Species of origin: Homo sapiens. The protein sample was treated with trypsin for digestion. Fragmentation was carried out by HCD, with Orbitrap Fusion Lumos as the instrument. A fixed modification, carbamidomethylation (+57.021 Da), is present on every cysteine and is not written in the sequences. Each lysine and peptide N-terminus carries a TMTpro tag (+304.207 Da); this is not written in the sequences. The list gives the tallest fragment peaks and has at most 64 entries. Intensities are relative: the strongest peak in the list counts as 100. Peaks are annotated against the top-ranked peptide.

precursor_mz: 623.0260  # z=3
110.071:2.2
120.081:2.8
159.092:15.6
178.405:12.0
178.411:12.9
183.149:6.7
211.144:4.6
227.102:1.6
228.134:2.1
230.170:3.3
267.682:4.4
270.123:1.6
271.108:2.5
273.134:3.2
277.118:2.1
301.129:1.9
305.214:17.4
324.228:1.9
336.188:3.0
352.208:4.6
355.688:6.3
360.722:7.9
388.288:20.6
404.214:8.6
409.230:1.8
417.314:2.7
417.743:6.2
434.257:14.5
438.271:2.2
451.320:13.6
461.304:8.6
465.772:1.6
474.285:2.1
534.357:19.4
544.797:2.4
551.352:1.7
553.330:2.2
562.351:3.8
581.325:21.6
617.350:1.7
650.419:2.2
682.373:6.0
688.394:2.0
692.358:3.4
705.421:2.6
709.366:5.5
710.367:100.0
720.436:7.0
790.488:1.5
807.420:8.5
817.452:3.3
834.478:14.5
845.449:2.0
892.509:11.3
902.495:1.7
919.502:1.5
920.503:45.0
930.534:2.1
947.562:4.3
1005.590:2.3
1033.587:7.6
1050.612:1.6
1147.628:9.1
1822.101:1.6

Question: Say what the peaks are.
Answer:
451.320,y1 +K
947.562,y5
474.285,y5++
434.257,b1 +E
581.325,b2 +F
710.367,b3 +E
807.420,b4 +P
920.503,b5 +L
930.534,y5-NH3
465.772,y5-NH3++
692.358,b3-H2O
902.495,b5-H2O
553.330,a2
682.373,a3
892.509,a5
617.350,p-NH3+++
183.149,int(PL-CO)
211.144,int(PL)
227.102,int(EP)
273.134,int(NW-CO)
277.118,int(FE)
301.129,int(NW)
120.081,F immonium
159.092,W immonium
305.214,tag ion

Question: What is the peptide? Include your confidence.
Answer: EFEPLPNWVK
Est. probability: 99%

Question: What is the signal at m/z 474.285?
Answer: The signal at m/z 474.285 corresponds to y5++, namely the last 5 residues (PNWVK), charge 2+.

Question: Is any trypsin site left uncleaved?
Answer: Count: 0.